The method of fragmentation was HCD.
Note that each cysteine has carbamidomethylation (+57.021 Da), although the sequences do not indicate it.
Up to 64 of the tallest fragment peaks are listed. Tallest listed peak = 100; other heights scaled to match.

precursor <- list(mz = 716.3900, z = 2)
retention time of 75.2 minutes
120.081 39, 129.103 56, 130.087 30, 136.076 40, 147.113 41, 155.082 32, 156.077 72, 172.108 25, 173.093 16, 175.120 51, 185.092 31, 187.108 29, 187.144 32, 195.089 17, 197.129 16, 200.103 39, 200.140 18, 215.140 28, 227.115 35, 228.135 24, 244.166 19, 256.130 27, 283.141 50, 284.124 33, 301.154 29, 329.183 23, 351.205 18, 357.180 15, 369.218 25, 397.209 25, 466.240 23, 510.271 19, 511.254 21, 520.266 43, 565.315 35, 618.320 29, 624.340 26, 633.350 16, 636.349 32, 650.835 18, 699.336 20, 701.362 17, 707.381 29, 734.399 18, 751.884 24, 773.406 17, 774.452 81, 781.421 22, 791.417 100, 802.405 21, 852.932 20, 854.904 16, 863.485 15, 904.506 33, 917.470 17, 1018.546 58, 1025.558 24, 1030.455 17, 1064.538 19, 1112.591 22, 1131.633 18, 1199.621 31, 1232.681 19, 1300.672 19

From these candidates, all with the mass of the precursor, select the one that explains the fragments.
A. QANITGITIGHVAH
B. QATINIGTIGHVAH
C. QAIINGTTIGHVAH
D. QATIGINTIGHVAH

Option B, QATINIGTIGHVAH. Matches among the b and y ions: 8 for A, 12 for B, 7 for C and 10 for D.

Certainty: high
Fragment annotation: 156.08 = y1+ | 172.11 = a2+ | 200.10 = b2+ | 227.12 = y2+ | 283.14 = b3-H2O+ | 284.12 = b3-NH3+ | 301.15 = b3+ | 329.18 = int(TIN) | 397.21 = b4-NH3+ | 510.27 = b5-H2O+ | 511.25 = b5-NH3+ | 520.27 = y5+ | 624.34 = b6-NH3+ | 633.35 = y6+ | 707.38 = precursor-H2O++ | 734.40 = y7+ | 773.41 = y8-H2O+ | 781.42 = b8-H2O+ | 791.42 = y8+ | 904.51 = y9+ | 1018.55 = y10+ | 1131.63 = y11+ | 1232.68 = y12+